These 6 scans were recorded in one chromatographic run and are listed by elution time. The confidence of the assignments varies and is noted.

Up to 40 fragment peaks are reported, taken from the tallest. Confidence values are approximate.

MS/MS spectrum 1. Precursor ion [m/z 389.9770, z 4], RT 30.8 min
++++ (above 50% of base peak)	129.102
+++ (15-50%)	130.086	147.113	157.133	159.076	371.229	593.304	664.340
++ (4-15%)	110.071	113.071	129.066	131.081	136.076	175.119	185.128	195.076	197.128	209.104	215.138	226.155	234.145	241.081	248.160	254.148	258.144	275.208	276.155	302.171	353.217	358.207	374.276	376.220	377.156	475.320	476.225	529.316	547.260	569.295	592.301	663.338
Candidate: IKEEPKEEVTVKK
Reliability: 99%
PTMs: none
Chemical formula: C69H121N17O23
Matched intensity: 42%
Backbone bonds with an ion: 6 of 12
Observed mass: 1555.879 Da
Labelled peaks: 147.113 -> y1 | 275.208 -> y2 | 374.276 -> y3 | 475.320 -> y4 | 529.316 -> y9^2+ | 353.217 -> y9^3+ | 371.229 -> b3 | 129.102 -> y1-H2O | 130.086 -> y1-NH3

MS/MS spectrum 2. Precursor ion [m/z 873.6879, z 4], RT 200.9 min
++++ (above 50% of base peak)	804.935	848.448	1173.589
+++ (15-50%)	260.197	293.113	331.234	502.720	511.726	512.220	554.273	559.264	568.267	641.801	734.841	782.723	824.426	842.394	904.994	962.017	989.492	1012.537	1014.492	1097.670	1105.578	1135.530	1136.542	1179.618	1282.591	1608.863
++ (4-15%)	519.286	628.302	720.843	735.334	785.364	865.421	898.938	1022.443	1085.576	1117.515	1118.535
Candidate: FN[+0.9840]GGGHINHSIFWTNLSPNGGGEPKGELLEAIK
Reliability: 80%
Alternatives: FNGGGHIN[+0.9840]HSIFWTNLSPNGGGEPKGELLEAIK (10%)
Observed mass: 3490.722 Da
Labelled peaks, taking the likeliest candidate: 260.197 -> y2 | 331.234 -> y3 | 1097.670 -> y10 | 1608.863 -> y16 | 804.935 -> y16^2+ | 848.448 -> y17^2+ | 904.994 -> y18^2+ | 962.017 -> y19^2+ | 1012.537 -> y20^2+ | 1105.578 -> y21^2+ | 1022.443 -> b10 | 511.726 -> b10^2+ | 1135.530 -> b11 | 568.267 -> b11^2+ | 1282.591 -> b12 | 641.801 -> b12^2+ | 734.841 -> b13^2+ | 785.364 -> b14^2+ | 842.394 -> b15^2+ | 898.938 -> b16^2+ | 502.720 -> b10-H2O^2+ | 1117.515 -> b11-H2O | 559.264 -> b11-H2O^2+ | 1136.542 -> b11 iso1

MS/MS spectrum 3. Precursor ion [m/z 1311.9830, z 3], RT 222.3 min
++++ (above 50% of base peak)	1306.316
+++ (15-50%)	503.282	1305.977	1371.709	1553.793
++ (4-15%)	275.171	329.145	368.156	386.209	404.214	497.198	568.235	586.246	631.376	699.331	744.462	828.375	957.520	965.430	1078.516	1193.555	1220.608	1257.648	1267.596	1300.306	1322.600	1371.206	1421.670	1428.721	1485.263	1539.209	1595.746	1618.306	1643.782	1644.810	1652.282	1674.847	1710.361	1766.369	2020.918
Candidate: EQQEAIEHIDEVQNEIDRLNEQASEEILKVEQK
Reliability: 99%
PTMs: none
Chemical formula: C165H269N47O64
Matched intensity: 92%
Backbone bonds with an ion: 16 of 32
Observed mass: 3932.927 Da
Labelled peaks: 275.171 -> y2 | 404.214 -> y3 | 503.282 -> y4 | 631.376 -> y5 | 744.462 -> y6 | 957.520 -> y16^2+ | 1371.206 -> y23^2+ | 1428.721 -> y24^2+ | 1485.263 -> y25^2+ | 1553.793 -> y26^2+ | 1618.306 -> y27^2+ | 1674.847 -> y28^2+ | 1710.361 -> y29^2+ | 586.246 -> b5 | 699.331 -> b6 | 828.375 -> b7 | 965.430 -> b8 | 1078.516 -> b9 | 1193.555 -> b10 | 1322.600 -> b11 | 1421.670 -> b12 | 2020.918 -> b17 | 1539.209 -> b26^2+ | 1595.746 -> b27^2+ | 1652.282 -> b28^2+ | 386.209 -> y3-H2O | 1766.369 -> y30-NH3^2+ | 368.156 -> b3-H2O | 497.198 -> b4-H2O | 568.235 -> b5-H2O | 1643.782 -> b28-NH3^2+ | 1305.977 -> parent-H2O^3+ | 1306.316 -> parent-NH3^3+ | 329.145 -> internal QEA | 1371.709 -> y23^2+ iso1

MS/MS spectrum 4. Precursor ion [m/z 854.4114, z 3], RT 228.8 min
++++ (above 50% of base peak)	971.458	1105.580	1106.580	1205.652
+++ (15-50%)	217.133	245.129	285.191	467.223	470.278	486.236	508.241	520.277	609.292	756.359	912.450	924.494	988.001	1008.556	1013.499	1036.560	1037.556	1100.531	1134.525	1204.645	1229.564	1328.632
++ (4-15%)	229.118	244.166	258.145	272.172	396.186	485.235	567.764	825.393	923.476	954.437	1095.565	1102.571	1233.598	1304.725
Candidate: [+43.0058]-IKWGDAGAEYVVESTGVFTTMEK
Reliability: 99%
PTMs: carbamylation on the N-terminus
Chemical formula: C114H173N27O38S
Matched intensity: 39%
Backbone bonds with an ion: 11 of 22
Observed mass: 2560.212 Da
Labelled peaks: 508.241 -> y4 | 609.292 -> y5 | 756.359 -> y6 | 912.450 -> y8 | 1013.499 -> y9 | 1100.531 -> y10 | 1229.564 -> y11 | 1328.632 -> y12 | 285.191 -> b2 | 971.458 -> b9 | 486.236 -> b9^2+ | 1134.525 -> b10 | 567.764 -> b10^2+ | 1233.598 -> b11 | 825.393 -> b15^2+ | 258.145 -> y2-H2O | 954.437 -> b9-NH3

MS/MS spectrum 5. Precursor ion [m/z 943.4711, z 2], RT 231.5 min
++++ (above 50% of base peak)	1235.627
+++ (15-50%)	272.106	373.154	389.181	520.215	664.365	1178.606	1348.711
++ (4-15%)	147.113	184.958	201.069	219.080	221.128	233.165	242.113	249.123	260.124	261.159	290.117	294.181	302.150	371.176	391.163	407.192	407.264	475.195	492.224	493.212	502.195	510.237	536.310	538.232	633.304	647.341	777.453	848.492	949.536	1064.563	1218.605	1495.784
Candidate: MSATFIGNN[+0.9840]TAIQELFK
Reliability: 98%
PTMs: deamidation on N9
Chemical formula: C84H132N20O27S
Matched intensity: 83%
Backbone bonds with an ion: 15 of 16
Observed mass: 1884.928 Da
Labelled peaks: 147.113 -> y1 | 294.181 -> y2 | 407.264 -> y3 | 536.310 -> y4 | 664.365 -> y5 | 777.453 -> y6 | 848.492 -> y7 | 949.536 -> y8 | 1064.563 -> y9 | 1178.606 -> y10 | 1235.627 -> y11 | 1348.711 -> y12 | 1495.784 -> y13 | 219.080 -> b2 | 290.117 -> b3 | 391.163 -> b4 | 538.232 -> b5 | 647.341 -> y5-NH3 | 1218.605 -> y11-NH3 | 201.069 -> b2-H2O | 272.106 -> b3-H2O | 373.154 -> b4-H2O | 633.304 -> b6-H2O | 510.237 -> a5 | 221.128 -> internal TF-CO | 233.165 -> internal FI-CO | 242.113 -> internal SAT-H2O | 249.123 -> internal TF | 260.124 -> internal SAT | 261.159 -> internal FI | 407.192 -> internal SATF

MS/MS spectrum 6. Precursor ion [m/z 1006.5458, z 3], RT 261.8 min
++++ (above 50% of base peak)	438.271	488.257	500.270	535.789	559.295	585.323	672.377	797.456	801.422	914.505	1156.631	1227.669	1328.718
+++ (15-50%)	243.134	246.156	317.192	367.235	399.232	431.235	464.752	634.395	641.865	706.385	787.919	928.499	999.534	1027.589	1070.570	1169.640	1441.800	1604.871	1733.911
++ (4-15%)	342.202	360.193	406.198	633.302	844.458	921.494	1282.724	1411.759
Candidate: [+42.0106]-IGVGAPVYMAAVLEYLTAEILELAGNAAR
Reliability: 90%
PTMs: acetylation on the N-terminus
Chemical formula: C137H221N33O41S
Matched intensity: 51%
Backbone bonds with an ion: 15 of 28
Observed mass: 3016.616 Da
Labelled peaks: 246.156 -> y2 | 317.192 -> y3 | 431.235 -> y4 | 488.257 -> y5 | 559.295 -> y6 | 672.377 -> y7 | 801.422 -> y8 | 914.505 -> y9 | 1027.589 -> y10 | 1156.631 -> y11 | 1227.669 -> y12 | 1328.718 -> y13 | 1441.800 -> y14 | 1604.871 -> y15 | 1733.911 -> y16 | 243.134 -> internal LE | 342.202 -> internal VLE | 360.193 -> internal PVY | 406.198 -> internal LEY | 633.302 -> internal PVYMAA

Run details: The origin of the sample is Homo sapiens. Sample details: material: high-grade serous ovarian tumour tissue; clinical group: high-grade serous ovarian cancer. Proteins were subjected to digestion with trypsin. Frag. method: HCD.